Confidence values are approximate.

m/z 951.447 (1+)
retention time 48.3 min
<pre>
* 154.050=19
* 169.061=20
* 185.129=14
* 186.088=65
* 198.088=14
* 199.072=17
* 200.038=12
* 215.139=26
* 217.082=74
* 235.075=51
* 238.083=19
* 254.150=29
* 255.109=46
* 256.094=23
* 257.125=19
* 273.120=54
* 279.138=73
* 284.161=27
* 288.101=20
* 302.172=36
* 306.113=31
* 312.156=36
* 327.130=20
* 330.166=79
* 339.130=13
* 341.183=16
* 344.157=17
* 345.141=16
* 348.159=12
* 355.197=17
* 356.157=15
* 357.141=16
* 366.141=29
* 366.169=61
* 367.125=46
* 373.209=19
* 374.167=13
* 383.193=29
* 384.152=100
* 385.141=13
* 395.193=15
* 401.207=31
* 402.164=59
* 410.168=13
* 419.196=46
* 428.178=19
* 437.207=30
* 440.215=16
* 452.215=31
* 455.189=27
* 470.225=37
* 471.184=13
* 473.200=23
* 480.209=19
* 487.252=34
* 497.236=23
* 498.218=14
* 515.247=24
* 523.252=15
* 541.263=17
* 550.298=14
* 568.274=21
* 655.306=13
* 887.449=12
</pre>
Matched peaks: 186.088 -> b2, 215.139 -> y2-CH4SO, 273.120 -> b3, 279.138 -> y2, 288.101 -> internal ASM[Oxidation]-H2O, 302.172 -> y3-CH4SO, 306.113 -> internal ASM[Oxidation], 312.156 -> internal SEI-H2O, 327.130 -> internal QSE-H2O, 330.166 -> internal SEI, 345.141 -> internal QSE, 348.159 -> y3-H2O, 366.169 -> y3, 373.209 -> y4-CH4SO, 374.167 -> a4, 384.152 -> b4-H2O, 402.164 -> b4, 419.196 -> y4-H2O, 437.207 -> y4, 487.252 -> a5, 497.236 -> b5-H2O, 498.218 -> b5-NH3, 515.247 -> b5, 568.274 -> b6-H2O, 655.306 -> b7-H2O, 887.449 -> prec-CH4SO
Candidate: GQSEIASM[Oxidation]L
Confidence: 99%
Modified residues: oxidation on M8 | Elemental formula: C38H66N10O16S | Theoretical neutral mass: 950.4379 Da | Backbone bonds with an ion: 6 of 8 | Order not shown by the fragments: G1-Q2, M8-L9

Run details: The sample was prepared from Homo sapiens. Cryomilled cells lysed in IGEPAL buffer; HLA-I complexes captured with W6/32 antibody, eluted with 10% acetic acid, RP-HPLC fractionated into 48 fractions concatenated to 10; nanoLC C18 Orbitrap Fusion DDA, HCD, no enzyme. No protease was added before measurement. The instrument was Orbitrap Fusion.